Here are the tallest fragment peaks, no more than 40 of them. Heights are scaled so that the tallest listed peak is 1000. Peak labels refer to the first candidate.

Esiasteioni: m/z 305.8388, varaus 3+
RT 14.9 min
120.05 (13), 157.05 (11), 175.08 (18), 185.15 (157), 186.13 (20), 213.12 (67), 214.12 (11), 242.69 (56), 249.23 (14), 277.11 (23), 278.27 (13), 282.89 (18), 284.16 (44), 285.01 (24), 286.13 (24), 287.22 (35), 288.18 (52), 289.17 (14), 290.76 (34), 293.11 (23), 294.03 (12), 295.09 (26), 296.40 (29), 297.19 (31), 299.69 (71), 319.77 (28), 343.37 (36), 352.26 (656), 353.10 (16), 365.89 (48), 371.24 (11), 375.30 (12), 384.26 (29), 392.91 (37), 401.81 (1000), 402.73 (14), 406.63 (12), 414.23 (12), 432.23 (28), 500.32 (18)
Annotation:
- y3 +EQR, 432.23
- y5(2+) +RD, 352.26
- y6(2+) +V, 401.81
- b2 +LV, 213.12
- b4(2+) +RD, 242.69
- a2 or b3(2+), 185.15
Leading candidate: LVRDEQR [99%]
PTMs: none | Formula: C37H66N14O13 | Intensity explained: 70% | Backbone bonds with an ion: 3 of 6 | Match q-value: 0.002 | Source protein: Cell division ATP-binding protein FtsE (ftsE, O05779) | Stretches of unproven order: R3-D4, E5-R7

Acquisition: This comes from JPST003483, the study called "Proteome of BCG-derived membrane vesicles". The analysed material came from Mycobacterium tuberculosis variant bovis BCG. Sample conditions: strain: BCG; material: membrane vesicles; extract: SDS-PAGE in-gel tryptic digest. Digestion: trypsin. The mass spectrometer used for acquisition was LTQ Orbitrap Velos Pro. Expect fragment mass errors of up to 0.5 m/z.